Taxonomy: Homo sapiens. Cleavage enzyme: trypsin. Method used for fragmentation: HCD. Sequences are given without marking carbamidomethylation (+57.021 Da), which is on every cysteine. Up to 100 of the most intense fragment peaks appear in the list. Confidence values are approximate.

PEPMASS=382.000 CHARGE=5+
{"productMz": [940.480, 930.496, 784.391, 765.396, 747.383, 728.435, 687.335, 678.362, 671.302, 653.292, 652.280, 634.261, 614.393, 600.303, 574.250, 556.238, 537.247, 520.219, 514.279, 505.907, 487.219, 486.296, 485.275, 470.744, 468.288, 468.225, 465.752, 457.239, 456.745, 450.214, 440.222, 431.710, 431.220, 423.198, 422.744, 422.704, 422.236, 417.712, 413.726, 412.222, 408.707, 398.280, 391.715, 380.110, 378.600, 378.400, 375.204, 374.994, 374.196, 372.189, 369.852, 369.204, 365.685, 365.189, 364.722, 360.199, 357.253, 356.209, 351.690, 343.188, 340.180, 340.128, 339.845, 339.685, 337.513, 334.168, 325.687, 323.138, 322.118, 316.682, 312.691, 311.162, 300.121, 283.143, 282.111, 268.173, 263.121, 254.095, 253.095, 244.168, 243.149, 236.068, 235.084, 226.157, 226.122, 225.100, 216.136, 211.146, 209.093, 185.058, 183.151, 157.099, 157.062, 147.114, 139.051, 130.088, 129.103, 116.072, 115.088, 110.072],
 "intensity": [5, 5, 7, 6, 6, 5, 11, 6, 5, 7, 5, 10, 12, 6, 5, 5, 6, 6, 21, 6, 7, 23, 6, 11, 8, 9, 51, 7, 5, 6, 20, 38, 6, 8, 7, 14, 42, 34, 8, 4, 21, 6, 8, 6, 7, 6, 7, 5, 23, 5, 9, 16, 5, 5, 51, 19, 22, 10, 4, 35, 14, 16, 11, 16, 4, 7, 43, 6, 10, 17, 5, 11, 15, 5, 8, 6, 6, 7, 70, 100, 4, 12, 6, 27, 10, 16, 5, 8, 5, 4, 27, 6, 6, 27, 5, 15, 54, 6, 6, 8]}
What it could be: {"DHSKPISNPSDNKELPK": "99%"}
Modifications: none
Formula: C81H132N24O29
Calculated mass: 1904.9592 Da
Protein match: Trans-Golgi network integral membrane protein 2 (TGOLN2, O43493)
Position in protein: 261-277
Species: Homo sapiens
Stretches of unproven order: D1-H2
Ion assignments: y1 at 147.11; y2 at 244.17; y3 at 357.25; y4 at 486.30; y5 at 614.39; y6 at 728.44; y6(2+) at 364.72; y7(2+) at 422.24; y8 at 930.50; y8(2+) at 465.75; y9(2+) at 514.28; y9(3+) at 343.19; b2 at 253.10; b3 at 340.13; b4 at 468.23; b5(2+) at 283.14; b6 at 678.36; b6(2+) at 339.69; b7 at 765.40; b8(2+) at 440.22; y1-H2O at 129.10; y1-NH3 at 130.09; y2-H2O at 226.16; y4-H2O at 468.29; y6-NH3(2+) at 356.21; y7-NH3(2+) at 413.73; y8-H2O(2+) at 456.75; y8-NH3(2+) at 457.24; b2-H2O at 235.08; b3-H2O at 322.12; b4-H2O at 450.21; b7-H2O at 747.38; b7-H2O(2+) at 374.20; b8-H2O(2+) at 431.22; b8-NH3(2+) at 431.71; a2 at 225.10; precursor-H2O(5+) at 378.40; precursor-NH3(5+) at 378.60; int PI-CO at 183.15; int PI at 211.15; int SK at 216.14; int NK at 243.15; int PSD-H2O at 282.11; int PSD at 300.12; int NKE at 372.19; int PISN at 412.22; int NKEL at 485.28; int DNKE at 487.22; int PSDNKE at 671.30; immonium H at 110.07